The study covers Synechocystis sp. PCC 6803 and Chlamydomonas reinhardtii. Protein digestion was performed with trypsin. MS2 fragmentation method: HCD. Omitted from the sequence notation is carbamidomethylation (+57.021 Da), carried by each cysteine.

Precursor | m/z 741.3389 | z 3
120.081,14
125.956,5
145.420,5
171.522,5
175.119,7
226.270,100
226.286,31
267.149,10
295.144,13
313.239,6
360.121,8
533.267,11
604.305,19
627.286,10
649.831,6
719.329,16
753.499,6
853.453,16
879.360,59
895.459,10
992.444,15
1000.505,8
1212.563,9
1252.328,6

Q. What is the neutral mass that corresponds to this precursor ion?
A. 2220.995 Da, the result of (m/z minus 1.00728) times 3.

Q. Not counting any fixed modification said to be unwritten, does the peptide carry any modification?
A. Yes, namely oxidation on M8.

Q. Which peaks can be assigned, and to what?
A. 175.119 y1 | 533.267 y4 | 604.305 y5 | 719.329 y6 | 879.360 y7 | 992.444 y8 | 627.286 b5 | 853.453 b7 | 1212.563 b10-H2O | 120.081 imm(F)

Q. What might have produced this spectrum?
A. LNDHFLLM[+15.9949]ETICDATQER - high

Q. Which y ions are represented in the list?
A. y1, y4, y5, y6, y7 and y8.